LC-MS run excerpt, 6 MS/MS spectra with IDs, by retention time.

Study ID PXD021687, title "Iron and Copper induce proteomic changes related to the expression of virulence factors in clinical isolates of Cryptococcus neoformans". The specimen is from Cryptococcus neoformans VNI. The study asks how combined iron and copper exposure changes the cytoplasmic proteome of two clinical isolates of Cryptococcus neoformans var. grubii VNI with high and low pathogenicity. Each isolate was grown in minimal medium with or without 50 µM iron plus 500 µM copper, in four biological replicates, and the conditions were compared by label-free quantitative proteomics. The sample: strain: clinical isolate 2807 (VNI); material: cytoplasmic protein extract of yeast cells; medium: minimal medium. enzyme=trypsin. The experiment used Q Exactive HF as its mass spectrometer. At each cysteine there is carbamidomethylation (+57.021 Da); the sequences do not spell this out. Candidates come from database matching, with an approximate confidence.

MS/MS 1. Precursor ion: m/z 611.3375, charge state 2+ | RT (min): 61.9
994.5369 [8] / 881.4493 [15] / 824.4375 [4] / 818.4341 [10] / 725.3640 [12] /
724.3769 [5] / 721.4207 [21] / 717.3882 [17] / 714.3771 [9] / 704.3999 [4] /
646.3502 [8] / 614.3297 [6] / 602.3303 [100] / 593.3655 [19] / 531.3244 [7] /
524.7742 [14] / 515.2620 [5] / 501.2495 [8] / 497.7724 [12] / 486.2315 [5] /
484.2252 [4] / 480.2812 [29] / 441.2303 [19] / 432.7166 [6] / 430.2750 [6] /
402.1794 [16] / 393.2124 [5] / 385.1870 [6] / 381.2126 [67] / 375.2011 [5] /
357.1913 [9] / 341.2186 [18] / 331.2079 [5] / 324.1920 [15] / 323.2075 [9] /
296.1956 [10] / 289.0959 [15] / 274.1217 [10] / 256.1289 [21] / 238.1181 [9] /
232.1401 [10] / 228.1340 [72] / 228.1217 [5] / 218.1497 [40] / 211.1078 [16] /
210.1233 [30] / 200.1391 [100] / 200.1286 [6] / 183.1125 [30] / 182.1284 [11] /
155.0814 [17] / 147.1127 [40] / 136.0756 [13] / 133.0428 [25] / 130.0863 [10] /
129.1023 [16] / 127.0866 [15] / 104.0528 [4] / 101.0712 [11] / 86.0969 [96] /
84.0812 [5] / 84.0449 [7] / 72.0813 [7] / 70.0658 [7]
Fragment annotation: 72.0813 = imm V, 84.0449 = imm Q-NH3, 84.0812 = imm K-NH3, 86.0969 = imm L/I, 101.0712 = a1, 129.1023 = y1-H2O, 130.0863 = y1-NH3, 133.0428 = imm C(cam), 136.0756 = imm Y, 147.1127 = y1, 200.1391 = a2, 210.1233 = b2-H2O, 211.1078 = b2-NH3, 218.1497 = y2, 228.1340 = b2, 274.1217 = int(IC), 289.0959 = int(CQ), 323.2075 = b3-H2O, 324.1920 = b3-NH3, 341.2186 = b3, 381.2126 = y3, 402.1794 = int(ICQ), 432.7166 = y7-NH3++, 441.2303 = y7++, 480.2812 = y4, 484.2252 = b4-NH3, 497.7724 = y8++, 501.2495 = b4, 515.2620 = int(ICQI), 593.3655 = y5, 602.3303 = prec-H2O++, 704.3999 = y6-NH3, 721.4207 = y6, 724.3769 = b6-H2O, 725.3640 = b6-NH3, 824.4375 = b7-NH3, 881.4493 = y7, 994.5369 = y8
Top candidate: QVICQIVYAK
ID confidence: 99%
Close rivals: n/a
Bonds covered: 8 of 9
From protein: Large subunit ribosomal protein L5e (CNAG_02928, J9VMD3)
Precursor neutral mass: 1220.660 Da

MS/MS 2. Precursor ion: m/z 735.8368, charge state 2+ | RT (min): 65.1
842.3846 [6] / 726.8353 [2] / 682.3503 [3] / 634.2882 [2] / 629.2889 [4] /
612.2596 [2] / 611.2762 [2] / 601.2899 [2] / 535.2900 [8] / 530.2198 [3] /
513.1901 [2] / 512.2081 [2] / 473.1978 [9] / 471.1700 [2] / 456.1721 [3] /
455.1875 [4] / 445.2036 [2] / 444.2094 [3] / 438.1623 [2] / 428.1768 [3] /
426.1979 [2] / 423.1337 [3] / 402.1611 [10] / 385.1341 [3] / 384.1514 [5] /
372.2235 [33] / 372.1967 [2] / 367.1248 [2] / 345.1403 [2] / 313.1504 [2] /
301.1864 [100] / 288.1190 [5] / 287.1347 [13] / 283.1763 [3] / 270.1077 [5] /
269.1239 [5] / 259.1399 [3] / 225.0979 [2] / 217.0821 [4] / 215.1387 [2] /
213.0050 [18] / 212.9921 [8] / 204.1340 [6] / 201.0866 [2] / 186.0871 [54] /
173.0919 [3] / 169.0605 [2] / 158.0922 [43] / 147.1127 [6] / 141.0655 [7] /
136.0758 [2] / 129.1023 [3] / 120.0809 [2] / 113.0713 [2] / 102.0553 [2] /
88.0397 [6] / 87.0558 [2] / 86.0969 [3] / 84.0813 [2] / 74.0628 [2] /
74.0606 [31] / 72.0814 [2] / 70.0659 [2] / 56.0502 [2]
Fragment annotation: 70.0659 = imm P, 72.0814 = imm V, 74.0606 = imm T, 84.0813 = imm K-NH3, 87.0558 = a1, 88.0397 = imm D, 120.0809 = imm F, 129.1023 = y1-H2O, 136.0758 = imm Y, 147.1127 = y1, 158.0922 = a2, 169.0605 = b2-NH3, 173.0919 = int(AT), 186.0871 = b2, 204.1340 = y2, 217.0821 = int(TD), 259.1399 = a3, 269.1239 = b3-H2O, 270.1077 = b3-NH3, 283.1763 = y3-H2O, 287.1347 = b3, 288.1190 = int(ATD), 301.1864 = y3, 345.1403 = int(TDAG), 372.2235 = y4, 384.1514 = b4-H2O, 385.1341 = b4-NH3, 402.1611 = b4, 445.2036 = a5, 455.1875 = b5-H2O, 456.1721 = b5-NH3, 471.1700 = int(CFY), 473.1978 = b5, 512.2081 = b6-H2O, 513.1901 = b6-NH3, 530.2198 = b6, 535.2900 = y5, 601.2899 = a7, 611.2762 = b7-H2O, 612.2596 = b7-NH3, 629.2889 = b7, 634.2882 = y12-H2O++, 682.3503 = y6, 726.8353 = prec-H2O++, 842.3846 = y7
Top candidate: NATDAGVCFYAPGK
ID confidence: 99%
Close rivals: n/a
Bonds covered: 12 of 13
From protein: Glutamate dehydrogenase (CNAG_01577, J9VTK1)
Precursor neutral mass: 1469.659 Da

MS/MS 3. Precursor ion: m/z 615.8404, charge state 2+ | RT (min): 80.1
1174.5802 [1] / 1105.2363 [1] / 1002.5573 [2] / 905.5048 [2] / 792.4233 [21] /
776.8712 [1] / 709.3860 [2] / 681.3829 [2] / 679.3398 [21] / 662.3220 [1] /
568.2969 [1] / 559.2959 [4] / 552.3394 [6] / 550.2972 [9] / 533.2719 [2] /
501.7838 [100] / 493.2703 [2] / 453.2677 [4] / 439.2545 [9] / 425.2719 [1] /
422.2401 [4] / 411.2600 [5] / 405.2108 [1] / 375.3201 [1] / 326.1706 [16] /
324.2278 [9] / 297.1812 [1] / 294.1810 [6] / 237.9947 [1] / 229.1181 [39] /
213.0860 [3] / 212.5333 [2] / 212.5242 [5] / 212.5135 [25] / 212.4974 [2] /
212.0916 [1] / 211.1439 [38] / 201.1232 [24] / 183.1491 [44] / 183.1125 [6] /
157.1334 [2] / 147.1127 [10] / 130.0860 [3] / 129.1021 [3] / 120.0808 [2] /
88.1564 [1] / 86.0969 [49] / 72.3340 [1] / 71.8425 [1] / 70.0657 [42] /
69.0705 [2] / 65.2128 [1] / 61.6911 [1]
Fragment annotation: 70.0657 = imm P, 86.0969 = imm L/I, 120.0808 = imm F, 129.1021 = y1-H2O, 130.0860 = y1-NH3, 147.1127 = y1, 183.1491 = int(PL-CO), 201.1232 = a2, 211.1439 = int(PL), 213.0860 = int(DP), 229.1181 = b2, 294.1810 = y2, 324.2278 = int(PLL), 326.1706 = b3, 405.2108 = y3-NH3, 411.2600 = a4, 422.2401 = y3, 439.2545 = b4, 453.2677 = int(PLLE), 493.2703 = y8-NH3++, 501.7838 = y8++, 533.2719 = y4-NH3, 550.2972 = y4, 552.3394 = b5, 559.2959 = y9++, 679.3398 = y5, 681.3829 = b6, 709.3860 = int(PLLEQQ), 792.4233 = y6, 905.5048 = y7, 1002.5573 = y8
Top candidate: IDPLLEQQFK
ID confidence: 99%
Close rivals: n/a
Bonds covered: 9 of 9
From protein: 40S ribosomal protein S8 (CNAG_03198, J9VXL7)
Precursor neutral mass: 1229.666 Da

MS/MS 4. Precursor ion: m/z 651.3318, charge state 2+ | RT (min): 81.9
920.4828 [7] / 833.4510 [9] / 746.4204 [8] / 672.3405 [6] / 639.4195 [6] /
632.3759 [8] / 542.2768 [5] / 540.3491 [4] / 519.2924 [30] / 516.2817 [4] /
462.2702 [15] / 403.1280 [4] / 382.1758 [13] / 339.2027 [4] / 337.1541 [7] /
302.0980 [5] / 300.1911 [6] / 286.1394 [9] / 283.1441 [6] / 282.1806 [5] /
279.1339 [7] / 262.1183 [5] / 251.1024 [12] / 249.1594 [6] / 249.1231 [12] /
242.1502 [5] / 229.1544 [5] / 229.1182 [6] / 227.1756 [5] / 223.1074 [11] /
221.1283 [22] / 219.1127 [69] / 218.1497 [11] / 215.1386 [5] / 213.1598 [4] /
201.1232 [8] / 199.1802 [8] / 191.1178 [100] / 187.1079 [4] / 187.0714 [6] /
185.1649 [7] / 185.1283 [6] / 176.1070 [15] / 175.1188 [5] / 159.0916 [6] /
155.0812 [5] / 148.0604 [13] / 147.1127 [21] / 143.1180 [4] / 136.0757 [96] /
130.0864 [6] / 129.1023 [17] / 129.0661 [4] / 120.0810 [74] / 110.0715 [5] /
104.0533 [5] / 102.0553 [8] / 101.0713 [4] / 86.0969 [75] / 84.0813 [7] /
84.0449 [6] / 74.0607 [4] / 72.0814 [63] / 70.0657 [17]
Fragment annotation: 70.0657 = imm P, 84.0813 = imm K-NH3, 86.0969 = imm L/I, 120.0810 = imm F, 129.1023 = y1-H2O, 130.0864 = y1-NH3, 136.0757 = imm Y, 147.1127 = y1, 155.0812 = int(GP), 191.1178 = a2, 201.1232 = y2-NH3, 218.1497 = y2, 219.1127 = b2, 223.1074 = int(YS-CO), 251.1024 = int(YS), 382.1758 = b3, 462.2702 = y4, 519.2924 = y5, 542.2768 = y10++, 632.3759 = y6, 746.4204 = y7, 833.4510 = y8, 920.4828 = y9
Top candidate: AFYSSNLGPFAK
ID confidence: 99%
Close rivals: n/a
Bonds covered: 9 of 11
From protein: Ornithine aminotransferase (CNAG_05134, J9VP99)
Precursor neutral mass: 1300.649 Da

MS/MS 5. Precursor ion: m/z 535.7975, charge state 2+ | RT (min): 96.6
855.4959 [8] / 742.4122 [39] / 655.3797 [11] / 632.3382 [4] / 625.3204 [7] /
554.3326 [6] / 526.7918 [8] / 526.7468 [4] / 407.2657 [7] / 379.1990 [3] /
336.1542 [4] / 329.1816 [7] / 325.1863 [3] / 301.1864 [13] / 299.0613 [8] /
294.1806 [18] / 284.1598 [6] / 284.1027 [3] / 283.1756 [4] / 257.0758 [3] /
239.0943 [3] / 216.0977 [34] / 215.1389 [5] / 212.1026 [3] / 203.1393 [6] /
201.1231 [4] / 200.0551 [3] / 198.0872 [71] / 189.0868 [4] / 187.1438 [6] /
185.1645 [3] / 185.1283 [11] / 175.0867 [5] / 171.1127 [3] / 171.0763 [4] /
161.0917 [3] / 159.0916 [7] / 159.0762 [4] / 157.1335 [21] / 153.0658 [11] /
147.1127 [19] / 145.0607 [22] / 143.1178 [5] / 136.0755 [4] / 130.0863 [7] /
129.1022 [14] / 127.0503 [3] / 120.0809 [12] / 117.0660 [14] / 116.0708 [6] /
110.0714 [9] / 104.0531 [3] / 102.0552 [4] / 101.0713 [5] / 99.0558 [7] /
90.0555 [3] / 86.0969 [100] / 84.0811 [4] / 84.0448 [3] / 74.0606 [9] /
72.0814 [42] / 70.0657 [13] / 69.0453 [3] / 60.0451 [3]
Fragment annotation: 60.0451 = imm S, 74.0606 = imm T, 84.0811 = imm K-NH3, 86.0969 = imm L/I, 117.0660 = a2, 120.0809 = imm F, 127.0503 = b2-H2O, 129.1022 = y1-H2O, 130.0863 = y1-NH3, 145.0607 = b2, 147.1127 = y1, 157.1335 = int(AL-CO), 159.0762 = int(SA), 161.0917 = int(ST-CO), 171.0763 = int(ST-H2O), 185.1283 = int(AL), 189.0868 = int(ST), 198.0872 = b3-H2O, 201.1231 = int(LS), 216.0977 = b3, 294.1806 = y2, 301.1864 = a4, 329.1816 = b4, 336.1542 = int(STF), 407.2657 = y3, 526.7918 = prec-H2O++, 554.3326 = y4, 655.3797 = y5, 742.4122 = y6, 855.4959 = y7
Top candidate: GSALSTFLFK
ID confidence: 99%
Close rivals: n/a
Bonds covered: 8 of 9
From protein: WD repeat and SOF domain-containing protein 1 (CNAG_07956, T2BP66)
Precursor neutral mass: 1069.580 Da

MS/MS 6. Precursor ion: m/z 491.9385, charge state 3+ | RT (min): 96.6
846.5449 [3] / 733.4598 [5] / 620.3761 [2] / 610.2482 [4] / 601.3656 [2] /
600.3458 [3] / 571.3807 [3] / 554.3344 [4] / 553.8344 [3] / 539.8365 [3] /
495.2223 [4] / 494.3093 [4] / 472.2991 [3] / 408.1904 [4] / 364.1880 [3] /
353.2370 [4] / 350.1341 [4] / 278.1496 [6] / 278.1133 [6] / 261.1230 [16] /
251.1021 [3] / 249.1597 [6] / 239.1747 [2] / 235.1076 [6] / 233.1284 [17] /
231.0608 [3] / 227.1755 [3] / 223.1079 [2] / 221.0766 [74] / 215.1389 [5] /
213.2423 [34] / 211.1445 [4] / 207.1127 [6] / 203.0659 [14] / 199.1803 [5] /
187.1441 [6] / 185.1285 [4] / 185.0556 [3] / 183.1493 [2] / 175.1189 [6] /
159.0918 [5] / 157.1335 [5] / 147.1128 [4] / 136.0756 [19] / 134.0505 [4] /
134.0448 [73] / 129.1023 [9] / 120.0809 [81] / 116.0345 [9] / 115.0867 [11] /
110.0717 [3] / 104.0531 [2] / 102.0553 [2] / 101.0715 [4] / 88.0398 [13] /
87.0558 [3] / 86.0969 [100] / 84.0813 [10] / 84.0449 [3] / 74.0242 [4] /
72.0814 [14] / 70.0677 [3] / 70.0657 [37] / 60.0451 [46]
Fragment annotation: 60.0451 = imm S, 70.0657 = imm P, 84.0813 = imm K-NH3, 86.0969 = imm L/I, 88.0398 = imm D, 116.0345 = y1-H2O, 120.0809 = imm F, 129.1023 = b2++, 134.0448 = y1, 136.0756 = imm Y, 183.1493 = int(LP-CO), 199.1803 = int(IL-CO), 203.0659 = y2-H2O, 207.1127 = int(FS-CO), 211.1445 = int(LP), 221.0766 = y2, 223.1079 = int(SY-CO), 227.1755 = int(IL), 233.1284 = int(PY-CO), 235.1076 = int(FS), 251.1021 = int(SY), 261.1230 = int(PY), 350.1341 = y3-H2O, 364.1880 = int(LSY), 408.1904 = int(PYF), 472.2991 = b8++, 495.2223 = int(PYFS), 553.8344 = b9++, 554.3344 = b9++ iso1, 610.2482 = y5-H2O, 620.3761 = b5, 733.4598 = b6, 846.5449 = b7
Top candidate: KKLSYILPYFSD
ID confidence: 99%
Close rivals: n/a
Bonds covered: 8 of 11
From protein: S-methyl-5'-thioadenosine phosphorylase (CNAG_00165, J9VDD8)
Precursor neutral mass: 1472.794 Da